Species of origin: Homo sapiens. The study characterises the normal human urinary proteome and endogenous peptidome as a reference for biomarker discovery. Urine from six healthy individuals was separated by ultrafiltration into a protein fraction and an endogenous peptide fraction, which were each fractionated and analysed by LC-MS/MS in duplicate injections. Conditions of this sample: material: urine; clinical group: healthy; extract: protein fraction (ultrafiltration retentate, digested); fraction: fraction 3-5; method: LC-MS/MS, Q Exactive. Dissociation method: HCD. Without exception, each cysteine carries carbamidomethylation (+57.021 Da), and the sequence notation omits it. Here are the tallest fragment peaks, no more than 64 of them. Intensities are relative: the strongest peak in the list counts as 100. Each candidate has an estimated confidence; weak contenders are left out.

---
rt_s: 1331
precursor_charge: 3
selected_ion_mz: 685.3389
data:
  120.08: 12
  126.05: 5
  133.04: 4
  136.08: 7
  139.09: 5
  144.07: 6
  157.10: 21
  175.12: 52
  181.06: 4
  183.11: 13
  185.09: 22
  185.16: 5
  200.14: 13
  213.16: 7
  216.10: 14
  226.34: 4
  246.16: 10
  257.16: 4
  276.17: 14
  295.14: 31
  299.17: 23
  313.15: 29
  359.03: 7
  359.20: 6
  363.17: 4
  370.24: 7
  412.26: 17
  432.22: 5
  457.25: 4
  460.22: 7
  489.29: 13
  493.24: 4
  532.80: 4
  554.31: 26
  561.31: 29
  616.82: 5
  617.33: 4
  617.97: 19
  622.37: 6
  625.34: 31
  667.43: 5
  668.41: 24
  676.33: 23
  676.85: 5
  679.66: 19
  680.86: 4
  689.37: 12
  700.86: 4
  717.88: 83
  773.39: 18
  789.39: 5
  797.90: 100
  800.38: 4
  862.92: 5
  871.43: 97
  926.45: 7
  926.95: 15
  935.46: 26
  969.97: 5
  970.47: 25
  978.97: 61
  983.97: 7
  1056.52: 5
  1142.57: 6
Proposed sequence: PSQFCGQQGSPLGRPPGQR
Chance of being right: 0.99
Modifications: only the fixed ones
Precursor mass error: +1.8 ppm
Intensity explained: 73%
Backbone bonds with an ion: 13 of 18
Species: Homo sapiens
Neutral mass: 2052.995 Da
Order not fixed by the main ion series: P11-R14, P16-Q18
Ions assigned: y1 (175.12), y4 (457.25), y5 (554.31), y9++ (489.29), y10++ (532.80), y11++ (561.31), y12++ (625.34), y13++ (689.37), y14++ (717.88), y15++ (797.90), y16++ (871.43), y17++ (935.46), y18++ (978.97), b2 (185.09), b3 (313.15), b4 (460.22), y12-NH3++ (616.82), y13-NH3++ (680.86), y15-NH3++ (789.39), y16-NH3++ (862.92), y17-H2O++ (926.45), y17-NH3++ (926.95), y18-H2O++ (969.97), y18-NH3++ (970.47), b3-H2O (295.14), a2 (157.10), a4 (432.22), p-NH3+++ (679.66), int. SQ (216.10), int. SQF (363.17), immonium F (120.08), immonium C(cam) (133.04)